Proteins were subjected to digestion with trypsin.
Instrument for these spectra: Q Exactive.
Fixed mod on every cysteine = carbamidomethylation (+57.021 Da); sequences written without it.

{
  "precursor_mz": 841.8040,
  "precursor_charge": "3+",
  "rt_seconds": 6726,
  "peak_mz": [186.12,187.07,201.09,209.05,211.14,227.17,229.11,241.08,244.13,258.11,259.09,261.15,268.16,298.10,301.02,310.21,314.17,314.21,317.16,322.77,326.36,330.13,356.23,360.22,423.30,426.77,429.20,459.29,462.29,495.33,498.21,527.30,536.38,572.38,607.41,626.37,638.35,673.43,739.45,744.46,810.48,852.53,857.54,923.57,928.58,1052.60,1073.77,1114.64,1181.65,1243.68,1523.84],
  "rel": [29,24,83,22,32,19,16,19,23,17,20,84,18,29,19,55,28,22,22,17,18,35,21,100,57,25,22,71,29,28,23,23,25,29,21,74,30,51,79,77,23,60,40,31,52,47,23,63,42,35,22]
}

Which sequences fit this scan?
MGKPLVIIAEEVEGEALATLVVNK (confidence 0.99)

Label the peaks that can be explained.
360.22 (y_3) | 261.15 (y_2) | 201.09 (internal AE) | 739.45 (b_7) | 744.46 (y_7) | 626.37 (b_6) | 459.29 (y_4) | 1114.64 (y_11) | 852.53 (b_8) | 423.30 (internal PLVI) | 310.21 (internal PLV) | 928.58 (y_9) | 673.43 (y_6) | 1052.60 (b_10) | 1181.65 (b_11) | 857.54 (y_8) | 330.13 (internal AEE) | 1243.68 (y_12) | 211.14 (internal PL) | 923.57 (b_9) | 186.12 (internal GK) | 462.29 (b_9(2+)) | 572.38 (y_5) | 314.17 (internal IAE) | 426.77 (b_8(2+)) | 536.38 (internal PLVII) | 187.07 (internal EG) | 527.30 (b_5) | 244.13 (y_2-17) | 429.20 (internal AEEV) | 317.16 (b_3) | 314.21 (internal TLV) | 259.09 (internal EE) | 241.08 (internal EE-18) | 227.17 (internal II) | 258.11 (internal GEA)